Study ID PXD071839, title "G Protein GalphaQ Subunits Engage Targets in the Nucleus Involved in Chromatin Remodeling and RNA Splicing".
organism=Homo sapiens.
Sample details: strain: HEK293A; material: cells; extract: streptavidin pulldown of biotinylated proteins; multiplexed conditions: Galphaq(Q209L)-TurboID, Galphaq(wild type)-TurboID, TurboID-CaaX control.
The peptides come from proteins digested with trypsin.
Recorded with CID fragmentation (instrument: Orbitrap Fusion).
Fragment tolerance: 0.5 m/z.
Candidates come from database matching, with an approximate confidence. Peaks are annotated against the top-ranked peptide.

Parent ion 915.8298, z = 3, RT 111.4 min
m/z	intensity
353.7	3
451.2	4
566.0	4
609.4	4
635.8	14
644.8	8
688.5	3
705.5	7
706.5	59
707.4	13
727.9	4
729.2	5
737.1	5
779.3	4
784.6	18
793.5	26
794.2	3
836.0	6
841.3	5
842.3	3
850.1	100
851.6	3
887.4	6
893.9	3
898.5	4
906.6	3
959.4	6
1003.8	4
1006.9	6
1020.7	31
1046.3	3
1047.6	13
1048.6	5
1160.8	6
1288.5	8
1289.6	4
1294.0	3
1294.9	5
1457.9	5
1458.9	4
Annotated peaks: 451.2 = y1, 609.4 = y3, 706.5 = y4, 353.7 = y4(2+), 1047.6 = y7, 1160.8 = y8, 1457.9 = y11, 893.9 = y15(2+), 959.4 = b6, 566.0 = b8(2+), 1288.5 = b10, 644.8 = b10(2+), 737.1 = b12(2+), 793.5 = b13(2+), 850.1 = b14(2+), 1020.7 = b17(2+), 688.5 = y4-H2O, 898.5 = y6-H2O, 635.8 = b10-H2O(2+), 727.9 = b12-H2O(2+), 784.6 = b13-H2O(2+), 906.6 = b15-H2O(2+), 707.4 = y4 13C, 1048.6 = y7 13C, 1289.6 = b10 13C, 1458.9 = y11 13C
Top candidate: [TMTpro]-TSNSQHGNSAPSLLMPLPGTK[TMTpro] (90%)
Modifications: a TMTpro tag on the N-terminus and a TMTpro tag on K21; Formula: C106[13C]14H199N29[15N]4O37S; Calculated monoisotopic mass: 2744.4776 Da; Intensity explained: 85%; Bond coverage: 9 of 20; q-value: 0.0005; Protein match: Synergin gamma (SYNRG, Q9UMZ2); Protein positions: 486-506; Measured neutral mass: 2744.468 Da